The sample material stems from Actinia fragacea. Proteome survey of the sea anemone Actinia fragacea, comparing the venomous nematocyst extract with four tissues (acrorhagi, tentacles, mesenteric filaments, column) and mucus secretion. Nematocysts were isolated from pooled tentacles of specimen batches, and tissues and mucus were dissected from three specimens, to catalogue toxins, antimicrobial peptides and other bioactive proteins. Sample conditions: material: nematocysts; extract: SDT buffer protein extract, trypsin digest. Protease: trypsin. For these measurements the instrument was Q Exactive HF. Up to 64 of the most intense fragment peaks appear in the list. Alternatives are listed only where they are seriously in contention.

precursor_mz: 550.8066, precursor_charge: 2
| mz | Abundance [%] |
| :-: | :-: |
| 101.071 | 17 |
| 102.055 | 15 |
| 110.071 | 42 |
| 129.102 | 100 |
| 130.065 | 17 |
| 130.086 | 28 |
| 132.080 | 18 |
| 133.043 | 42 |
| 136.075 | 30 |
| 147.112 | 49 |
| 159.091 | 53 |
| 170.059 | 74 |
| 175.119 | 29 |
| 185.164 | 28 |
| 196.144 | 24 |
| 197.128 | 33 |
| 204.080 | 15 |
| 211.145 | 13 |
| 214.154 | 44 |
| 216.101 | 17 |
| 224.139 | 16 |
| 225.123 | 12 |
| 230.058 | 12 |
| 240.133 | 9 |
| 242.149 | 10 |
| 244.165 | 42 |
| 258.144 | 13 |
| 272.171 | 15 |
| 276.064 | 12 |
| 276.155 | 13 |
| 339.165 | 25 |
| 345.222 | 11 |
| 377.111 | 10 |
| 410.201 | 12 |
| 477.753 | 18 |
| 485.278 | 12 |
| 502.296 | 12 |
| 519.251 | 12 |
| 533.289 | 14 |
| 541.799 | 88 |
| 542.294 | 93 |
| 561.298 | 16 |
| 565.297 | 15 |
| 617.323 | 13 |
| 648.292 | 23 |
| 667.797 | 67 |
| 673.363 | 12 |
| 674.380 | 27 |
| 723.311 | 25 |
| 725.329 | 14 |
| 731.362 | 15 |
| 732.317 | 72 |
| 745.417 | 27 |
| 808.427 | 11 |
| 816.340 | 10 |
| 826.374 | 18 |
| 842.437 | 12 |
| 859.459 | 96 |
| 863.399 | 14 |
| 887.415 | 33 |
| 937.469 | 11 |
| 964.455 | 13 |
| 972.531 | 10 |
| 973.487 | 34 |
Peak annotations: 101.071 is a1 | 102.055 is imm(E) | 129.102 is y1-H2O | 130.086 is y1-NH3 | 147.112 is y1 | 214.154 is a2 | 224.139 is b2-H2O | 225.123 is b2-NH3 | 242.149 is b2 | 258.144 is y2-H2O | 276.155 is y2 | 339.165 is b3-NH3 | 410.201 is b4-NH3 | 477.753 is b8(2+) | 541.799 is parent-H2O(2+) | 542.294 is parent-NH3(2+) | 561.298 is y4 | 674.380 is y5 | 745.417 is y6 | 808.427 is b7-NH3 | 842.437 is y7-NH3 | 859.459 is y7 | 937.469 is b8-NH3
Best hit: QLNALREEK
Estimated confidence: confident, 99%
Alternatives: none close
Modified residues: none | Formula: C46H81N15O16 | Theoretical neutral mass: 1099.5986 Da | Precursor mass error: +0.1 ppm | Explained intensity: 43% | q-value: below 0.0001 | Protein: Major antigen-like (LOC116302485, A0A6P8ILG1) | Position in protein: 1481-1489